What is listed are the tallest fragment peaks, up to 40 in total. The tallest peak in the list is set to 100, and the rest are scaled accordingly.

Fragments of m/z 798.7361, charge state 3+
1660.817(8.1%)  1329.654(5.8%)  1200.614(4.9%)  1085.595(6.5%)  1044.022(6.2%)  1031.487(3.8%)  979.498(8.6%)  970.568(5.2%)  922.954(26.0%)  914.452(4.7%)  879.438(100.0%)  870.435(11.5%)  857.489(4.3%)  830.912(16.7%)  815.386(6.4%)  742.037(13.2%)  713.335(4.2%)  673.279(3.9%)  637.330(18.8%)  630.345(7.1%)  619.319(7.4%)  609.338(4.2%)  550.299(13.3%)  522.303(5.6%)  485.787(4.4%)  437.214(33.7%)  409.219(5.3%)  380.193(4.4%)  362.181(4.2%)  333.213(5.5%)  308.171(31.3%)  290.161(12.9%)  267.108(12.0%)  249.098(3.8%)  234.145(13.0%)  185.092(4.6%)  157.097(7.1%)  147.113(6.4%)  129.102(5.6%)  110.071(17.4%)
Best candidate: GLHELSPPSFEDDLARPAEVSK (0.99)
Modified residues: none | Molecular formula: C105H164N28O36 | Mass error: +0.1 ppm | Matched intensity: 97% | Cleavages seen: 15 of 21 | Observed mass: 2393.186 Da | Stretches of unproven order: G1-L2, P8-F10, A15-R16, P17-E19
Identified fragments: imm(H) 110.071, y1-H2O 129.102, y1 147.113, int. SP-CO 157.097, int. SP 185.092, y2 234.145, int. HE-H2O 249.098, int. HE 267.108, b3-H2O 290.161, b3 308.171, y3 333.213, int. LHE-H2O 362.181, int. LHE 380.193, a4 409.219, b4 437.214, y9 2+ 485.787, a5 522.303, b5 550.299, a6 609.338, b6-H2O 619.319, y6 630.345, b6 637.330, int. PPSFED 673.279, y20 3+ 742.037, y15 2+ 830.912, y8 857.489, y16-H2O 2+ 870.435, y16 2+ 879.438, y17 2+ 922.954, y9 970.568, y18 2+ 979.498, b19 2+ 1031.487, y19 2+ 1044.022, y10 1085.595, y11 1200.614, y12 1329.654, y15 1660.817

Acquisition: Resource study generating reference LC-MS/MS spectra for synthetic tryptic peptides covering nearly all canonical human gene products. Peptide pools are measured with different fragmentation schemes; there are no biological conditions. Fragmentation | HCD. Source: synthetic peptides.